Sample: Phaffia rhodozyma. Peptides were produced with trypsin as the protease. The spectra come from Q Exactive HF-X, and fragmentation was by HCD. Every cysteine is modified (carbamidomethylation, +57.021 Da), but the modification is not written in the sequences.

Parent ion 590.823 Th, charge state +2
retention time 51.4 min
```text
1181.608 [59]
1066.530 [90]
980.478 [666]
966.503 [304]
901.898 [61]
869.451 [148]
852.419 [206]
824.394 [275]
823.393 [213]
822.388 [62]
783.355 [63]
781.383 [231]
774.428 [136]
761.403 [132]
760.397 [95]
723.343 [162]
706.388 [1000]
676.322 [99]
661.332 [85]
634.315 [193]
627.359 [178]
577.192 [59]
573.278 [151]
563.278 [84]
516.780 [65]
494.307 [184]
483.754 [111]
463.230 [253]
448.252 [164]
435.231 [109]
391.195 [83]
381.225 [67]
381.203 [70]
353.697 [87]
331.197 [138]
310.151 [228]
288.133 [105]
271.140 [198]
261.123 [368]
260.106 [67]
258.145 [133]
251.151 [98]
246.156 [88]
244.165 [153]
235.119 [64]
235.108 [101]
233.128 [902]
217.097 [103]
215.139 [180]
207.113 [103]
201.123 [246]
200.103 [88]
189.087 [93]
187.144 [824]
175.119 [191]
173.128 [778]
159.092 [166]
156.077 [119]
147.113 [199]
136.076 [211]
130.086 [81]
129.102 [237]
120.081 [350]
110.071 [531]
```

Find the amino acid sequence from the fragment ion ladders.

Precursor neutral mass is 1179.631 Da (m/z 590.823, charge state 2+).

Take water plus a proton (19.018) as the start and read the y series from the C-terminus:
y1 147.113: +128.095 = K
y2 244.165: +97.052 = P
y3 381.225: +137.060 = H
y4 494.307: +113.082 = L/I
y6 706.388: +212.081 = a gap, perhaps D + P
y7 869.451: +163.063 = Y
y8 966.503: +97.052 = P
Spacing between the final y ion and MH+: 214.14 = a gap, perhaps L/I + T

Putting the steps together: [214.14 Da]PY[212.081 Da]LHPK. This is not a full sequence. Any L could be I.

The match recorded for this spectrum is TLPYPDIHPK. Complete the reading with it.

214.14 = TL (calculated 214.132)
212.081 = PD (calculated 212.080)
Calculated mass 1179.629 Da; observed 1179.631 Da.

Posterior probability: 99%
Fragment assignments:
| m/z | ion |
|---|---|
| 147.113 | y1 |
| 244.165 | y2 |
| 381.225 | y3 |
| 494.307 | y4 |
| 706.388 | y6 |
| 353.697 | y6(2+) |
| 869.451 | y7 |
| 435.231 | y7(2+) |
| 966.503 | y8 |
| 483.754 | y8(2+) |
| 215.139 | b2 |
| 129.102 | y1-18 |
| 130.086 | y1-17 |
| 852.419 | y7-17 |
| 187.144 | a2 |
| 463.230 | internal-PDIH |
| 723.343 | internal-PYPDIH |
| 110.071 | immonium H |
| 136.076 | immonium Y |
Another precursor seems to contribute: TVGAAFADVSSR (2+, m/z 590.80): y1 175.119, b2 201.123, b3 258.145, y4 448.252, y5 563.278, y6 634.315, y7 781.383, y10 980.478